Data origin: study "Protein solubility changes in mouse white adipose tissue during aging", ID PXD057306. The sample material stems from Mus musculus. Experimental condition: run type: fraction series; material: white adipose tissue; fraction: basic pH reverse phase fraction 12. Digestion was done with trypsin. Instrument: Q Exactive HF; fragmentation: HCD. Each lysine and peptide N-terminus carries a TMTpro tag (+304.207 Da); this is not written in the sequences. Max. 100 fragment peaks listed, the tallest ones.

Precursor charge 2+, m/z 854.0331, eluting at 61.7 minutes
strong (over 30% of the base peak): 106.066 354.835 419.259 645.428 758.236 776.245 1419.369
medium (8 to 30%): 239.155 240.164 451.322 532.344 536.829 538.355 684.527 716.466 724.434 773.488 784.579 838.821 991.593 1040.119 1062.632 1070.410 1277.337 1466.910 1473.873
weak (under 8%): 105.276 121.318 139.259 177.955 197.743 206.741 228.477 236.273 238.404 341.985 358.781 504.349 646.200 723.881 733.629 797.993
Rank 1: NLLAGPIWSK
Assignment confidence: confident, 99%
Modified residues: only the fixed ones
Elemental formula: C68[13C]14H133N15[15N]4O19
Precursor mass error: +8.2 ppm
Intensity explained: 34%
Bond coverage: 8 of 9
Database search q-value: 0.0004
Protein match: tRNA endonuclease ANKZF1 (Ankzf1, Q80UU1)
Protein's organism: Mus musculus
Measured neutral mass: 1706.052 Da
Order taken from the database: P6-I7
Peaks accounted for:
419.259  b1
645.428  b3
532.344  b2
724.434  y3
716.466  b4
991.593  y6
773.488  b5
538.355  y2
451.322  y1
1062.632  y7
504.349  a2